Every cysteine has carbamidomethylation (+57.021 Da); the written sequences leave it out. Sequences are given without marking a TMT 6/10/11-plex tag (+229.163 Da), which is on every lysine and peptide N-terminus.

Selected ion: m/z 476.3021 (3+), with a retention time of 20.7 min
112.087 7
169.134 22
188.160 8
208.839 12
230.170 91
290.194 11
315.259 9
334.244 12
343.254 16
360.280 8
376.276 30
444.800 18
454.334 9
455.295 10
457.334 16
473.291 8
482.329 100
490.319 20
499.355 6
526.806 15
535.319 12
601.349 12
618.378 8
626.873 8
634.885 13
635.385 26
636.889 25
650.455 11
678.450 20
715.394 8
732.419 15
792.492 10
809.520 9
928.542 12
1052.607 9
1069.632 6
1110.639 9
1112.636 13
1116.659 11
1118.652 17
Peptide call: LRPVNQNK
Match probability: 99%
Modified residues: only the fixed ones | Chemical formula: C57[13C]8H113N17[15N]2O16 | Calculated mass: 1425.8822 Da | Precursor mass error: +1.6 ppm | Intensity explained: 57% | Precursor neutral mass: 1425.884 Da | Order not fixed by the main ion series: P3-V4
Assigned peaks: 376.276 y(1) +K; 490.319 y(2) +N; 618.378 y(3) +Q; 732.419 y(4) +N; 928.542 y(6) +PV; 343.254 b(1) +L; 499.355 b(2) +R; 809.520 b(5) +PVN; 473.291 y(2)-NH3; 601.349 y(3)-NH3; 715.394 y(4)-NH3; 482.329 b(2)-NH3; 290.194 b(3)-NH3++; 678.450 b(4)-NH3; 792.492 b(5)-NH3; 315.259 a(1); 112.087 imm(R-NH3); 230.170 whole tag

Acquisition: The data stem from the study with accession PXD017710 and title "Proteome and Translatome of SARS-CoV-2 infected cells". This one is from Homo sapiens. Conditions of this sample: run type: fraction series; material: cells; fraction: 7. Protein cleavage by trypsin. Tandem mass spectra were obtained on Q Exactive HF by means of HCD fragmentation.